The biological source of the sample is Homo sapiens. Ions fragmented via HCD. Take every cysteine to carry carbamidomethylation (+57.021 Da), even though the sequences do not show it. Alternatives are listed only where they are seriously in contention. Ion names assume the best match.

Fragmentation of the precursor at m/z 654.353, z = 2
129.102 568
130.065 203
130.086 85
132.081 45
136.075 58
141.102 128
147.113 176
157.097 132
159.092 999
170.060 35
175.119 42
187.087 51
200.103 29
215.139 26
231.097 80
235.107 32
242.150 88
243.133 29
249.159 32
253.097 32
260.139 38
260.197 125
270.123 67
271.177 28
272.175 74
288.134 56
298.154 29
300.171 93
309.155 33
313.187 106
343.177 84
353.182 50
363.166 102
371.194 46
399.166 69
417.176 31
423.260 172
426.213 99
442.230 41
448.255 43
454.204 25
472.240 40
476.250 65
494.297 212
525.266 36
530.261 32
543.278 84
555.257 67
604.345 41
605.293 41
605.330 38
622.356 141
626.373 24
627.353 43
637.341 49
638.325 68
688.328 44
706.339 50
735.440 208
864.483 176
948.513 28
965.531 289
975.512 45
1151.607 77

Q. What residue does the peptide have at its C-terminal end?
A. Lysine, symbol K.

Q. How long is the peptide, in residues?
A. The peptide has 10 residues.

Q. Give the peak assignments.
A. 147.113 = y1; 260.197 = y2; 423.260 = y3; 494.297 = y4; 622.356 = y5; 735.440 = y6; 864.483 = y7; 965.531 = y8; 1151.607 = y9; 157.097 = b1; 343.177 = b2; 130.086 = y1-NH3; 605.330 = y5-NH3; 948.513 = y8-NH3; 426.213 = b3-H2O; 555.257 = b4-H2O; 129.102 = a1; 200.103 = internal-QA; 215.139 = internal-EL-CO; 231.097 = internal-TE; 235.107 = internal-AY; 242.150 = internal-LQ; 243.133 = internal-EL; 260.139 = internal-WT-CO; 270.123 = internal-WT-H2O; 288.134 = internal-WT; 313.187 = internal-LQA; 353.182 = internal-ELQ-H2O; 363.166 = internal-QAY; 371.194 = internal-ELQ; 399.166 = internal-WTE-H2O; 417.176 = internal-WTE; 442.230 = internal-ELQA; 472.240 = internal-TELQ; 476.250 = internal-LQAY; 530.261 = internal-WTEL; 136.075 = imm Y; 159.092 = imm W

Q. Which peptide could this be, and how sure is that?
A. (+43.01)-IWTELQAYIK - very strong

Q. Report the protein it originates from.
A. Adenylyl cyclase-associated protein 1 (CAP1, Q01518), residues 189 to 198.

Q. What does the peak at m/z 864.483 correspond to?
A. That peak, m/z 864.483, is y7: the last 7 residues (ELQAYIK), charge 1+.

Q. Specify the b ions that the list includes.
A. b1 and b2.